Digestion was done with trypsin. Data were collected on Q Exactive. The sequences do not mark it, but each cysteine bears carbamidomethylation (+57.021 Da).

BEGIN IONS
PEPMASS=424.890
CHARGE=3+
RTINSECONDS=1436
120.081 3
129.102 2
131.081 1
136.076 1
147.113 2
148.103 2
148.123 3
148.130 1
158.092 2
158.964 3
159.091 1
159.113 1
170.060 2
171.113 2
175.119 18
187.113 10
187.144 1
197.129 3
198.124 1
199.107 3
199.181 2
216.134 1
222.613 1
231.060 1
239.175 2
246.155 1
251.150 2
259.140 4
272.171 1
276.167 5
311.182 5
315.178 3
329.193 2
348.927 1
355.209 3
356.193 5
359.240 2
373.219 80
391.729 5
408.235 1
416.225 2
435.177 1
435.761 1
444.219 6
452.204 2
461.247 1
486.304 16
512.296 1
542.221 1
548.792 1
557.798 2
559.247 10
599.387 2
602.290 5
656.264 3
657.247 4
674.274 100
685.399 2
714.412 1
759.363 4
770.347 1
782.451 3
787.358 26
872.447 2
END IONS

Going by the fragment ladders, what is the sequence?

For the precursor at m/z 424.890 in charge state 3+, the neutral mass is 1271.648 Da.

y ions read from the C-terminal end; the starting point is water plus a proton (19.018):
y1 175.119: +156.101 = R
y2 276.167: +101.048 = T
y3 373.219: +97.052 = P
y4 486.304: +113.085 = L/I
y5 599.387: +113.083 = L/I
y6 714.412: +115.025 = D
Step from the last y ion to MH+: 558.24 = residues not identified by this step

b series, N-terminal end first, starting from the mass of a proton (1.007):
b ion 315.178: +314.171 = a gap (could be K + W, in either order)
b ion 444.219: +129.041 = E
b ion 559.247: +115.028 = D
b ion 674.274: +115.027 = D
b ion 787.358: +113.084 = L/I

That gives <gap 314.171>EDDLLPTR; these steps do not settle the rest. I and L are not distinguished.

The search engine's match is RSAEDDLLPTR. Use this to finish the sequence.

- RSA: calculated 314.170, observed 314.171
Its calculated mass is 1271.647 Da, and the precursor gives 1271.648.

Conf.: near certain, 99%
Assigned peaks: b3++ = 158.092; int PT-CO = 171.113; y1+ = 175.119; y3++ = 187.113; int PT = 199.107; b4++ = 222.613; int DD = 231.060; y2-NH3+ = 259.140; y2+ = 276.167; b3+ = 315.178; y3-H2O+ = 355.209; y3-NH3+ = 356.193; y3+ = 373.219; a4+ = 416.225; b4+ = 444.219; y4+ = 486.304; b5-NH3+ = 542.221; b5+ = 559.247; y5+ = 599.387; b6-H2O+ = 656.264; b6-NH3+ = 657.247; b6+ = 674.274; y6+ = 714.412; a7+ = 759.363; b7+ = 787.358